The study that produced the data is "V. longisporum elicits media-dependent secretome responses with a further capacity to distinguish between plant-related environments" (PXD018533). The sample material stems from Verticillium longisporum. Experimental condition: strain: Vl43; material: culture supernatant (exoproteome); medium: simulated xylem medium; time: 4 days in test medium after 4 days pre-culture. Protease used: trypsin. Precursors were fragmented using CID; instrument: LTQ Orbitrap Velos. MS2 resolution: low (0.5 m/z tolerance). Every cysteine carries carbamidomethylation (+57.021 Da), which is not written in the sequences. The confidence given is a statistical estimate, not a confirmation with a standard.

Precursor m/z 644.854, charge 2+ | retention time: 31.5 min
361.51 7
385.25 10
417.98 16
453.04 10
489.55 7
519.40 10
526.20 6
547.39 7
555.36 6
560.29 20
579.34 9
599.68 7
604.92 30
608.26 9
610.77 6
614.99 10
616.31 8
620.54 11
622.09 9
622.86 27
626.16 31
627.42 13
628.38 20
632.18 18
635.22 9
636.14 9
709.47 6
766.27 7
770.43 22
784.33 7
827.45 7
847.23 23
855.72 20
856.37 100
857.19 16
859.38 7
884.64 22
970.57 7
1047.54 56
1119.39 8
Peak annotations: y4 (417.98) | y8 (770.43) | y9 +N (884.64) | y10 +Y (1047.54) | b4 (519.40) | b5 +P (616.31) | b9 (970.57)
Rank 1: IQYNPALAVGSR 98%
PTMs: none
Formula: C57H93N17O17
Share of listed intensity explained: 22%
Cleavages seen: 6 of 11
Residues the ladder does not order: I1-Q2, A6-A8, G10-R12